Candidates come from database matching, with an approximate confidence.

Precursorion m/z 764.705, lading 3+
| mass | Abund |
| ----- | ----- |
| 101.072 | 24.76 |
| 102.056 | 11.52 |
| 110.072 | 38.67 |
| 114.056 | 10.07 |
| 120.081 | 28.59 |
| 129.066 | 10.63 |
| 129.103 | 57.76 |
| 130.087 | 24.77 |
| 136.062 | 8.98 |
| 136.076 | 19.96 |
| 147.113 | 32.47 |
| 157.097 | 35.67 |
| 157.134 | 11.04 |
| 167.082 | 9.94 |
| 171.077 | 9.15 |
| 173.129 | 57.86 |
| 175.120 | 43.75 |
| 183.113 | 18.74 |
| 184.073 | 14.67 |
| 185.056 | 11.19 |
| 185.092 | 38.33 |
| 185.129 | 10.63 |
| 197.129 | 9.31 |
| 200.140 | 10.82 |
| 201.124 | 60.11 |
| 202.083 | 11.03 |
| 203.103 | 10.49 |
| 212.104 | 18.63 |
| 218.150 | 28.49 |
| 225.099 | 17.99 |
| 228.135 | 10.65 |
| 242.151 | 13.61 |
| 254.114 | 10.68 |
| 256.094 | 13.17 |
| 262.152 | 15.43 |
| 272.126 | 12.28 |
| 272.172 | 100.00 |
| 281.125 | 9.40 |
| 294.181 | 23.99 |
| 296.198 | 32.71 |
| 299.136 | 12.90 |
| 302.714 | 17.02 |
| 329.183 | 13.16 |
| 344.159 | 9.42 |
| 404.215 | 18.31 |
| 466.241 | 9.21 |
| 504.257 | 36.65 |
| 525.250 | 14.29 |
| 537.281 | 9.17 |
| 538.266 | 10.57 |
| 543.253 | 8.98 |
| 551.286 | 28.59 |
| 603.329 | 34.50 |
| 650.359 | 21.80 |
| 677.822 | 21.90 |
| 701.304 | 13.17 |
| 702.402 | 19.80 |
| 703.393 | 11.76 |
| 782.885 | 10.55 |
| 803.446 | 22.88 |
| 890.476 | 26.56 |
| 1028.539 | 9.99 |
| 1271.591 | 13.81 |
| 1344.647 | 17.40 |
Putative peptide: unassigned
Observed mass: 2291.093 Da

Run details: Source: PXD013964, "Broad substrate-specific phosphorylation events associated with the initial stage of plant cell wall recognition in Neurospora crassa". The sample was obtained from Neurospora crassa. The sample: strain: FGSC 2489; genotype: wild type; medium: Vogel's salts, pre-grown on 2% sucrose; treatment: glucomannodextrins; dose: 2 mM; time: 2 minute; extract: IMAC phosphopeptide enrichment. Instrument: Q Exactive.